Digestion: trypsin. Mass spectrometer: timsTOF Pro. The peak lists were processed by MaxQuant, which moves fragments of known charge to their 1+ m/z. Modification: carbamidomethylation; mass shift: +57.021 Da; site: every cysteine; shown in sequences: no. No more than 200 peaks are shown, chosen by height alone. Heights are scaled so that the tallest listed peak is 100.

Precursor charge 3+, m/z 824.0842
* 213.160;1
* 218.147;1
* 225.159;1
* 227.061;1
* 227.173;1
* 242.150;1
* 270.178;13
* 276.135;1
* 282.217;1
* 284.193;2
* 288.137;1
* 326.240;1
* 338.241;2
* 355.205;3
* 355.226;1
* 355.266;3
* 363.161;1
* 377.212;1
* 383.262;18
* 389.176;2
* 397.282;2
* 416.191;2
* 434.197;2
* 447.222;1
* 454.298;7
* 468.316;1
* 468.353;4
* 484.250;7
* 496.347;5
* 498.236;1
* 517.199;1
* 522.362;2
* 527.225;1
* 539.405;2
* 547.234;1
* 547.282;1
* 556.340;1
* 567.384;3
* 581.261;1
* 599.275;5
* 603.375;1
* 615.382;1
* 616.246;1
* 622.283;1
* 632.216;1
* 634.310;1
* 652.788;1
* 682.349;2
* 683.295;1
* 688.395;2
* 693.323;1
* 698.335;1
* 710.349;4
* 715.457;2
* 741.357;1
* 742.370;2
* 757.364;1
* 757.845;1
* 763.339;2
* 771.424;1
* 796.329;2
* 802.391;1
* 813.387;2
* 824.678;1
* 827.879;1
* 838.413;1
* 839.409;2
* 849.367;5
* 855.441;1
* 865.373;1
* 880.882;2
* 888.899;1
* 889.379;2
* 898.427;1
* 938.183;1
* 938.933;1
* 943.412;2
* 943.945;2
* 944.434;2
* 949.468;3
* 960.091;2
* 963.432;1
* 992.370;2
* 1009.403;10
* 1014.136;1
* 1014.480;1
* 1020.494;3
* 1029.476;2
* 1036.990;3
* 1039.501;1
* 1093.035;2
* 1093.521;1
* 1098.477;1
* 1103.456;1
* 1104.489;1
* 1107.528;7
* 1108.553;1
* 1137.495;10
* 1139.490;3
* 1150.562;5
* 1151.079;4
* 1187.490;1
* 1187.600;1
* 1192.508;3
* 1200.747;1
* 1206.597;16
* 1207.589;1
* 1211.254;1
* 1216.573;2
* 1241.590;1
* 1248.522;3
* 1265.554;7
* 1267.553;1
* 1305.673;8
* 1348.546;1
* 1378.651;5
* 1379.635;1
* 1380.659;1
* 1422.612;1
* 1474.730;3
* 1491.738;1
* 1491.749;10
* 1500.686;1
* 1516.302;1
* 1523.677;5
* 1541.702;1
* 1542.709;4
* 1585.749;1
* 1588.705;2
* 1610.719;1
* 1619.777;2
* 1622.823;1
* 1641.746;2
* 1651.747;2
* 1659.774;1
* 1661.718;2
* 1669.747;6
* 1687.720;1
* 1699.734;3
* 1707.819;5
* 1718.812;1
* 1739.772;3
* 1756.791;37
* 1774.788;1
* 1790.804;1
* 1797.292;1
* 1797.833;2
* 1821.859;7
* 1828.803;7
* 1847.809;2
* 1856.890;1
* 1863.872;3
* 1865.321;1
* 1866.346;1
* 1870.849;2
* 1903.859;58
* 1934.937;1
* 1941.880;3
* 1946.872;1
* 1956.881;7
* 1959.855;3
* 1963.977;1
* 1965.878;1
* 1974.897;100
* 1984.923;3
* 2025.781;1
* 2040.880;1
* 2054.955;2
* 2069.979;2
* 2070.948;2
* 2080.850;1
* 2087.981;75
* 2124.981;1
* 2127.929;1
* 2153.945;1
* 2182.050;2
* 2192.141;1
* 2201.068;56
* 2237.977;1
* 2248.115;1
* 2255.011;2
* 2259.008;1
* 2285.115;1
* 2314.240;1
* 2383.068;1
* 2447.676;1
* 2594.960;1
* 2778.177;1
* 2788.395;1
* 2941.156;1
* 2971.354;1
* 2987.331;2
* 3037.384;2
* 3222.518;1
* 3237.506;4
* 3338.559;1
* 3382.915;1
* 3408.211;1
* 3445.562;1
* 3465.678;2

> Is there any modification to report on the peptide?
No, none.

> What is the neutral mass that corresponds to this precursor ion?
From (m/z − 1.00728) × 3 we get 2469.231 Da.

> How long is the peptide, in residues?
Length: 21 residues.

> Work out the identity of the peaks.
218.147 y2, 355.205 y3, 484.250 y4, 599.275 y5, 849.367 y7, 1009.403 y8, 1137.495 y9, 1265.554 y10, 1378.651 y11, 1541.702 y12, 1669.747 y13, 1756.791 y14, 1903.859 y15, 1974.897 y16, 2087.981 y17, 2201.068 y18, 1150.562 y19++, 270.178 b3, 383.262 b4, 496.347 b5, 567.384 b6, 581.261 y5-H2O, 992.370 y8-NH3, 1248.522 y10-NH3, 1523.677 y12-H2O, 1651.747 y13-H2O, 1739.772 y14-NH3, 1956.881 y16-H2O, 2069.979 y17-H2O, 2070.948 y17-NH3, 468.353 a5, 213.160 internal LV, 227.173 internal LI, 242.150 internal LQ, 326.240 internal LVL, 397.282 internal VLIA

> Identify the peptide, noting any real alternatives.
GLVLIAFSQYLQKCSYDEHAK
Chance of being right: 99%

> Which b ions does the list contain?
b3, b4, b5 and b6.

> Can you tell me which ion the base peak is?
The ion at m/z 1974.897 is y16, corresponding to the last 16 residues (AFSQYLQKCSYDEHAK), charge 1+.